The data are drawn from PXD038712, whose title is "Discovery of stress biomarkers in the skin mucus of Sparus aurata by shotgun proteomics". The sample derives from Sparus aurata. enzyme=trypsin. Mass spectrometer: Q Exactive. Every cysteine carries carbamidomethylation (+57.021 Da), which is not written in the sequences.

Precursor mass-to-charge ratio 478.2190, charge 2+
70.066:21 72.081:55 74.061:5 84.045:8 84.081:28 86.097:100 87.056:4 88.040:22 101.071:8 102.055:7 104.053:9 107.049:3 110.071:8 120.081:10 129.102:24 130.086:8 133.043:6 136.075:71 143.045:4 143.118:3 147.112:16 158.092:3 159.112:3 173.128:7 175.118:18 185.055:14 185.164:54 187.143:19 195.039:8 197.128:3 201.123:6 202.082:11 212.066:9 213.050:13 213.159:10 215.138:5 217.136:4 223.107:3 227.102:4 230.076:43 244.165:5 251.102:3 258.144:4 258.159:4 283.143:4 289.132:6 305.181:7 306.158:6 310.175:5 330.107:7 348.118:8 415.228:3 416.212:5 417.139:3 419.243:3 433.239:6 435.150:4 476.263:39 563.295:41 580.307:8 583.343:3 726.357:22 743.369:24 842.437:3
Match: DNYSGLMR
ID confidence: very high, 99%
Runners-up: nothing close
Mods: none
Chemical formula: C39H62N12O14S
Monoisotopic mass: 954.4229 Da
Precursor mass error: +0.6 ppm
Explained intensity: 49%
Protein match: Plectin b (LOC115567390, A0A671WSJ2)
Protein positions: 691-698
Protein's organism: Sparus aurata
Peak annotations: 86.097 -> Imm-L/I, 87.056 -> Imm-N, 88.040 -> a1, 104.053 -> Imm-M, 136.075 -> Imm-Y, 158.092 -> y1-NH3, 175.118 -> y1, 202.082 -> a2, 212.066 -> b2-H2O, 213.050 -> b2-NH3, 223.107 -> internal-YS-CO, 230.076 -> b2, 251.102 -> internal-YS, 258.144 -> internal-SGL, 289.132 -> y2-NH3, 306.158 -> y2, 419.243 -> y3, 476.263 -> y4, 563.295 -> y5, 726.357 -> y6